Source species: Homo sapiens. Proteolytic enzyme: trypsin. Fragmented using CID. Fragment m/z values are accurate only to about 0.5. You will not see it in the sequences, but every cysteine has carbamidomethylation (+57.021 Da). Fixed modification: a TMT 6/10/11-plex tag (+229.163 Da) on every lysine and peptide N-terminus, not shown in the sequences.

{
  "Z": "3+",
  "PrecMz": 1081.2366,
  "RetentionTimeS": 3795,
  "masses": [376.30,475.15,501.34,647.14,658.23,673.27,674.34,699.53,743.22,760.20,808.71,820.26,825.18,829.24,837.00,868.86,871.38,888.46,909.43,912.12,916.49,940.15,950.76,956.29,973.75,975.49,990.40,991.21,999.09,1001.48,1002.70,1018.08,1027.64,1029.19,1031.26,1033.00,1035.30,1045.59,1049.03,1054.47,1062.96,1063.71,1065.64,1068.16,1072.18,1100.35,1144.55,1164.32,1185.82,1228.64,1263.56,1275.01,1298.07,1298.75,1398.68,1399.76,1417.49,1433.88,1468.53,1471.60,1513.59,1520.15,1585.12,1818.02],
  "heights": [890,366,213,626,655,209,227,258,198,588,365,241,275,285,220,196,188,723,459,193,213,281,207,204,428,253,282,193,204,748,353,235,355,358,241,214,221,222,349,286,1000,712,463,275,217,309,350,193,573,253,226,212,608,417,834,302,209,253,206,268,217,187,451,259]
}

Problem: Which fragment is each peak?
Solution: y1 +K = 376.30, y2 +V = 475.15, y4 +GD = 647.14, y5 +I = 760.20, y6 +Q = 888.46, y7 +L = 1001.48, y7++ = 501.34, y8 +V = 1100.35, y10 +GA = 1228.64, y12 +QD = 1471.60, y13++ +W = 829.24, y17++ = 1029.19, b4 = 658.23, b11 = 1398.68, b12 +D = 1513.59, b22++ = 1298.07, y6-NH3 = 871.38, b8-H2O = 1054.47, b25++ or y25-NH3++ = 1433.88, b11 isotope = 1399.76

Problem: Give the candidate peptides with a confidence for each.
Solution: EEAVAEDVLNVDAWQDGAVLQIGDVK
Certainty: 99%

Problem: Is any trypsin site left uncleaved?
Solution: Zero.